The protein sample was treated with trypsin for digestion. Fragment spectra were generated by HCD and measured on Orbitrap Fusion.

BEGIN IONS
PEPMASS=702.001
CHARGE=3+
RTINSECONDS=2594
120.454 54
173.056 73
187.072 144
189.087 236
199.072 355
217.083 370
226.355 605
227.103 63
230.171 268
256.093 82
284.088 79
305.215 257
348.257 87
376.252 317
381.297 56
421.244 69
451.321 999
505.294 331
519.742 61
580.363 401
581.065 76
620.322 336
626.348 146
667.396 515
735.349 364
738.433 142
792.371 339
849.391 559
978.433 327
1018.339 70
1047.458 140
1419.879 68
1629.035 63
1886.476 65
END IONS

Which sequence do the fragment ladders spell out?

The precursor at m/z 702.001 with charge 3+ has a neutral mass of 2102.981 Da.

y series (read from the C-terminus; start 19.018, water plus a proton):
y1 451.321: +432.303 = K(+304.21)
y2 580.363: +129.042 = E
y3 667.396: +87.033 = S
y4 738.433: +71.037 = A
How far from the last y ion to MH+? 1365.56 = residues not identified by this step

b series, reading in from the N-terminus, initial value a proton (1.007):
b1 376.252: +375.245 = A with the terminal +304.21
b2 505.294: +129.042 = E
b3 620.322: +115.028 = D
b4 735.349: +115.027 = D
b5 792.371: +57.022 = G
b6 849.391: +57.020 = G
b7 978.433: +129.042 = E

The complement of y 738.433 lies 388.13 from b 978.433: residues not identified by this step

Sequence with mass gaps: (+304.21)-AEDDGGE(388.13 Da)ASEK(+304.21).

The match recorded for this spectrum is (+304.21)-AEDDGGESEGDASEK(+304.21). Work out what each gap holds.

388.13: SEGD, 388.123 by calculation
Whole peptide: calculated 2102.974 Da, measured 2102.981.

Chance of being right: 99%
Assigned peaks: 451.321 -> y1, 849.391 -> b6, 667.396 -> y3, 580.363 -> y2, 217.083 -> int. ES, 735.349 -> b4, 199.072 -> int. ES-H2O, 792.371 -> b5, 620.322 -> b3, 505.294 -> b2, 978.433 -> b7, 376.252 -> b1, 305.215 -> tag ion, 189.087 -> int. ES-CO, 187.072 -> int. GE, 738.433 -> y4, 1047.458 -> b8-H2O, 348.257 -> a1, 173.056 -> int. DG